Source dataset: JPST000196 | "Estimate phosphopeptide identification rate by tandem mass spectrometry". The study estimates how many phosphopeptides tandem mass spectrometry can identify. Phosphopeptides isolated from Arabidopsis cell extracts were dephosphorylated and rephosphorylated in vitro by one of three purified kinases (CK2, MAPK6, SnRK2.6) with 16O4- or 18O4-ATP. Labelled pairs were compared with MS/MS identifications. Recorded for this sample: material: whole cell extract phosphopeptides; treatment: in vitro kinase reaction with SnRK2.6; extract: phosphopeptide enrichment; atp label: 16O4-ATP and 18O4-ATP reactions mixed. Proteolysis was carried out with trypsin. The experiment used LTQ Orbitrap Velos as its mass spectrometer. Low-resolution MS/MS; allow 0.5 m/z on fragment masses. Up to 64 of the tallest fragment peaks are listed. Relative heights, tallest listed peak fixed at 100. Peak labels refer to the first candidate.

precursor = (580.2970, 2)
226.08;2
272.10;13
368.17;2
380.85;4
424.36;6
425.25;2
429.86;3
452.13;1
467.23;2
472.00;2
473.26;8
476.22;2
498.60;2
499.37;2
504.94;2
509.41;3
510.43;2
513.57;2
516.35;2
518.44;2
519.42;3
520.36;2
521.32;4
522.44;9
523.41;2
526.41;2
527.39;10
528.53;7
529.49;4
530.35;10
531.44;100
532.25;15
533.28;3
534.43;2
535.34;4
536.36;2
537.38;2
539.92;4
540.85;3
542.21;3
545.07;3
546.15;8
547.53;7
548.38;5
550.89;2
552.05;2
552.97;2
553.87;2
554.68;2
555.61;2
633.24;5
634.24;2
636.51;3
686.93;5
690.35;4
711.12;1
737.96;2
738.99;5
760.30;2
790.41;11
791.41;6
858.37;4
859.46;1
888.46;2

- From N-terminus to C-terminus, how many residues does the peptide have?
  10 residues in total.

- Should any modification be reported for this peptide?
  Yes, modified as follows: phosphorylation on S8.

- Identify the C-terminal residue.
  R, that is, arginine.

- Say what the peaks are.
  272.10 [y2] | 633.24 [y5] | 858.37 [y7] | 527.39 [b5] | 888.46 [b8] | 535.34 [y5-98] | 760.30 [y7-98] | 509.41 [b5-18] | 790.41 [b8-98] | 531.44 [prec-98^2+] | 634.24 [y5 iso1] | 791.41 [b8-98 iso1] | 859.46 [y7 iso1]

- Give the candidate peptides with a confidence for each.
  TLSPKPPS(+79.97)PR
Conf.: high, 99%